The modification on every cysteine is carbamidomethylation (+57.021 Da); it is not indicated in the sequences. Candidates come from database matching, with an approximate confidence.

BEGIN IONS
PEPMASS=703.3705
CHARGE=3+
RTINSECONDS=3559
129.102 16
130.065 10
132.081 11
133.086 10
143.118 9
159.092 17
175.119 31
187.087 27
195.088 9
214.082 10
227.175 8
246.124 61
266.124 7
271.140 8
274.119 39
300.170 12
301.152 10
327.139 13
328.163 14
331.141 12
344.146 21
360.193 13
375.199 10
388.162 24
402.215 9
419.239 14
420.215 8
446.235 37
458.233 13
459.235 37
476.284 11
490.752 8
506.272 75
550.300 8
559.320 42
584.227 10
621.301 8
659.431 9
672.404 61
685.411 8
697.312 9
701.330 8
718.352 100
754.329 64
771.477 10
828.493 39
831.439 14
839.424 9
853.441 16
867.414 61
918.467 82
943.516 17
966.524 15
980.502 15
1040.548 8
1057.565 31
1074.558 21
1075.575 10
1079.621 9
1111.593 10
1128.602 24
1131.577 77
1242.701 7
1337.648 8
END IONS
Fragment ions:
y1	175.12
b2	195.09
b3	266.12
CLG internal	331.14
y3	375.20
y4	446.24
b10^2+	490.75
y5	559.32
b6	584.23
y6	672.40
b7	697.31
b8	754.33
y7	771.48
y8	828.49
a9	839.42
b9	867.41
y9	943.52
b10	980.50
y10	1057.57
y11	1128.60
Interpretation: GHAGTCLGILANDGVLLAAER (99%)
Modifications: only the fixed ones; Mass error: +2.5 ppm; Matched intensity: 36%; Protein match: Proteasome subunit alpha type-4 (PSMA4, P25789); Taxon: Homo sapiens; Measured neutral mass: 2107.090 Da

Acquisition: Sample source (organism): Homo sapiens. Conditions of this sample: clinical group: histologically normal; time: adult; material: monocytes; extract: basic reversed-phase peptide fractionation; method: basic reversed-phase fractionation, LTQ Orbitrap Elite; fraction: 20. Fragmentation technique: HCD.